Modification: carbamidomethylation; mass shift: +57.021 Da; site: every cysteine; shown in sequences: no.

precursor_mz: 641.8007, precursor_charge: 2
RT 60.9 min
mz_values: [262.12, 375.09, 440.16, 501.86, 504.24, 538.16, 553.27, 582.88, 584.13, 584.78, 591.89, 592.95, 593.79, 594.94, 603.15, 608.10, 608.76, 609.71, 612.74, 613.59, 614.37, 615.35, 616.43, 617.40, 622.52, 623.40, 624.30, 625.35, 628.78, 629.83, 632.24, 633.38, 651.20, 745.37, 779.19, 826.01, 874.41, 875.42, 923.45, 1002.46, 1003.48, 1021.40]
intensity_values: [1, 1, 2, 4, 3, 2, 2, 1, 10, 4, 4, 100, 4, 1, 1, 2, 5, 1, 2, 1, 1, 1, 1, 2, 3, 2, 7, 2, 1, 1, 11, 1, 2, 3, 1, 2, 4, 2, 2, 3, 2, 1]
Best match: S[+79.9663]IQEIQELDK
Probability: 99%
Precursor mass error: +1.2 ppm
Source protein: Rho GDP-dissociation inhibitor 1 (Arhgdia, Q99PT1)
Location: 34-43
Organism: Mus musculus
Residues the ladder does not order: S1-I2, E7-L8, D9-K10
Fragment annotation: 262.12 is y2, 440.16 is b4-H3PO4, 501.86 is y8(2+), 504.24 is y4, 538.16 is b4, 553.27 is b5-H3PO4, 592.95 is precursor-H3PO4(2+), 632.24 is y5, 633.38 is y5 isotope, 745.37 is y6, 874.41 is y7, 875.42 is y7 isotope, 923.45 is b8-H3PO4, 1002.46 is y8

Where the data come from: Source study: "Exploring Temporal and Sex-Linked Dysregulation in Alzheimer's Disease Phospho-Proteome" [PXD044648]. Sample: Mus musculus. Global hippocampal phosphoproteome profiling of the 5XFAD familial Alzheimer's disease mouse model versus wild-type mice across three ages (three, six and nine months) with equal numbers of males and females. These runs belong to the nine-month time point. Hippocampus lysed in 2% SDS with protease/phosphatase inhibitors, FASP digestion with LysC/trypsin, C18 desalting, TiO2 phosphopeptide enrichment; 300 ng injected, randomized; NanoAcquity UPLC with Orbitrap Elite LC-MS/MS. Experimental condition: material: hippocampus; time: 9 months of age; extract: TiO2-enriched phosphopeptides. The protease here was trypsin. MS2 spectra: CID, acquired on LTQ Orbitrap Elite. MS2 resolution: low (0.5 m/z tolerance).